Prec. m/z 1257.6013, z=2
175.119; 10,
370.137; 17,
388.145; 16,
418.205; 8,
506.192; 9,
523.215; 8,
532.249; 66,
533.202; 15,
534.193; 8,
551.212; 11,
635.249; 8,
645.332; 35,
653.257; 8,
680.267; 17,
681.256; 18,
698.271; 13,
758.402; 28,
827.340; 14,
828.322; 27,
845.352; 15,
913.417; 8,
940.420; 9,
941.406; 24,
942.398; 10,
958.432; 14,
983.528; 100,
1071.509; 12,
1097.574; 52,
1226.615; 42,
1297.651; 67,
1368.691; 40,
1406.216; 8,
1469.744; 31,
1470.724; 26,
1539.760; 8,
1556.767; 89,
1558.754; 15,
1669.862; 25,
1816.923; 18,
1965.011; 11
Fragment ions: 175.119 [y1]; 370.137 [b4-H2O]; 388.145 [b4]; 418.205 [y3]; 523.215 [a5]; 532.249 [y4]; 533.202 [b5-H2O]; 551.212 [b5]; 645.332 [y5]; 680.267 [b6-H2O]; 681.256 [b6-NH3]; 827.340 [b7-H2O]; 828.322 [b7-NH3]; 845.352 [b7]; 940.420 [b8-H2O]; 941.406 [b8-NH3]; 958.432 [b8]; 983.528 [y8]; 1097.574 [y9]; 1226.615 [y10]; 1297.651 [y11]; 1368.691 [y12]; 1469.744 [y13]; 1556.767 [y14]; 1669.862 [y15]; 1816.923 [y16]
Assignment: GDNTYFFISTAAENPQLINNER
Probability: 99%
Mods: none; Chemical formula: C110H164N30O38; Calculated monoisotopic mass: 2513.1823 Da; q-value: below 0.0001; Source protein: Uncharacterized protein (Celly_1607, F0RA87); Neutral mass: 2513.188 Da; Residues the ladder does not order: G1-T4, P15-L17, N20-E21

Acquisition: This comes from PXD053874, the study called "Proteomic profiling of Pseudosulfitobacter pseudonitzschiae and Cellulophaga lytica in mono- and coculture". The study covers Cellulophaga lytica and Pseudosulfitobacter pseudonitzschiae. Conditions of this sample: material: cells from agar colonies; medium: RMAR agar (1.2% agar). The protease here was trypsin. Fragmentation by HCD; spectra measured on Orbitrap Exploris 480.